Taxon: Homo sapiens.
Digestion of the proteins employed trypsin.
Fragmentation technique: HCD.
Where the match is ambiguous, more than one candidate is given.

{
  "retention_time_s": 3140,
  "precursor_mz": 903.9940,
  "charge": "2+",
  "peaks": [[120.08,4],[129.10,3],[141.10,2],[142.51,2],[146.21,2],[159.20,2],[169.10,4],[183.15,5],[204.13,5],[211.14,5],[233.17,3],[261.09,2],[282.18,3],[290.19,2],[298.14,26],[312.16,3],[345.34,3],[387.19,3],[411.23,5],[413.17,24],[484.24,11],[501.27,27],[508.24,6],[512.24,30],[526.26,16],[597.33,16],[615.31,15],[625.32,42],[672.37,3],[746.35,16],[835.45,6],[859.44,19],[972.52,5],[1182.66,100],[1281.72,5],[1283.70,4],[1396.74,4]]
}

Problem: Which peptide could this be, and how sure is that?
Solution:
- IPAEDVPLLLMNPEAGK [confident]

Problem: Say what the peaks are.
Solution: 129.10 [y1-H2O], 141.10 [internal PA-CO], 169.10 [internal PA], 183.15 [a2], 204.13 [y2], 211.14 [b2], 282.18 [b3], 298.14 [internal PAE], 312.16 [internal DVP], 387.19 [y4-NH3], 411.23 [b4], 413.17 [internal PAED], 484.24 [y5-NH3], 501.27 [y5], 508.24 [b5-H2O], 512.24 [internal PAEDV], 526.26 [b5], 597.33 [a6], 615.31 [y6], 625.32 [b6], 746.35 [y7], 835.45 [b8], 859.44 [y8], 972.52 [y9], 1182.66 [y11], 1281.72 [y12], 1396.74 [y13]

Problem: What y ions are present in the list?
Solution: y2, y5, y6, y7, y8, y9, y11, y12 and y13.

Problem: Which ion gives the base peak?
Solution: The signal at m/z 1182.66 corresponds to y11, namely the last 11 residues (PLLLMNPEAGK), charge 1+.

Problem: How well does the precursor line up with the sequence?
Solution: The theoretical m/z is 903.9871, which gives an error of +7.6 ppm.

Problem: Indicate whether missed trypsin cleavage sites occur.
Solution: None.